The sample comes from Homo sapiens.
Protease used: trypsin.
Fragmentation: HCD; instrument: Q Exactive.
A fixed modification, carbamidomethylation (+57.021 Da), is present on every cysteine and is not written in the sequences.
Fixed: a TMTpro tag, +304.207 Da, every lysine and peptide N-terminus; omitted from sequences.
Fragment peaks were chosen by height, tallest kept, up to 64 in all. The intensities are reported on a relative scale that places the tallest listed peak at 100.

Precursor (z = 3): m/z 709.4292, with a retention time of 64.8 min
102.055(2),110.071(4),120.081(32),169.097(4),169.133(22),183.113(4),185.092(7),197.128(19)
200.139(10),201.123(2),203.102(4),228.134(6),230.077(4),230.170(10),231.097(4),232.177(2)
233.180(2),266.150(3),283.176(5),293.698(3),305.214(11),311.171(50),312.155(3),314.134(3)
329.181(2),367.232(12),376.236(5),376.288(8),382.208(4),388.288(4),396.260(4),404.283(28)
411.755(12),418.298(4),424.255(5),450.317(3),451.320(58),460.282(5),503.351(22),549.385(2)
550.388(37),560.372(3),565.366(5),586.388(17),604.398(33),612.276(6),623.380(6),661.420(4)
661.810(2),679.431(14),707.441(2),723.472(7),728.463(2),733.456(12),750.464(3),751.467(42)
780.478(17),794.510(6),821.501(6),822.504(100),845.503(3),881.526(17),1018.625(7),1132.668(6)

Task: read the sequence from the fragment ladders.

With a charge of 3+, the precursor at m/z 709.4292 amounts to 2125.266 Da as a neutral molecule.

y series, C-terminal end first, starting from the mass of water plus a proton (19.018):
y1 451.320: +432.302 = K(+304.21)
y2 550.388: +99.068 = V
y3 679.431: +129.043 = E
y4 780.478: +101.047 = T
y5 881.526: +101.048 = T
Interval from the last y ion to the full peptide (MH+): 1244.75 = a gap, left open

Reading from the N-terminal end, the b series starts at a proton (1.007):
b1 404.283: +403.276 = V with the terminal +304.21
b2 503.351: +99.068 = V
b3 604.398: +101.047 = T
b4 751.467: +147.069 = F
b5 822.504: +71.037 = A
b7 1018.625: +196.121 = a gap (could be P + V, in either order)
b8 1132.668: +114.043 = N

Joining the ladders at b 1132.668 and y 881.526: 113.09 = L/I

Partial sequence: VVTFA(196.121 Da)NLTTEVK. Any L could be I.

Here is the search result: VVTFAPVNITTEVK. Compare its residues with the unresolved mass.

- PV: calculated 196.121, observed 196.121
The whole peptide comes to 2125.264 Da, against 2125.266 measured.

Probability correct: 0.99
Peak annotations: 822.504: b5, 451.320: y1, 311.171: int(PVN), 751.467: b4, 550.388: y2, 604.398: b3, 120.081: imm(F), 404.283: b1, 169.133: int(PV-28), 503.351: b2, 197.128: int(PV), 881.526: y5, 780.478: y4, 586.388: b3-18, 679.431: y3, 733.456: b4-18, 305.214: tag ion, 200.139: int(NI-28), 376.288: a1, 723.472: a4, 185.092: int(TT-18), 1018.625: b7, 1132.668: b8, 228.134: int(NI), 794.510: a5, 424.255: int(PVNI), 661.420: y3-18, 183.113: int(VT-18), 203.102: int(TT), 231.097: int(TE), 382.208: int(APVN), 169.097: int(AP), 329.181: int(NIT), 102.055: imm(E), 201.123: int(VT)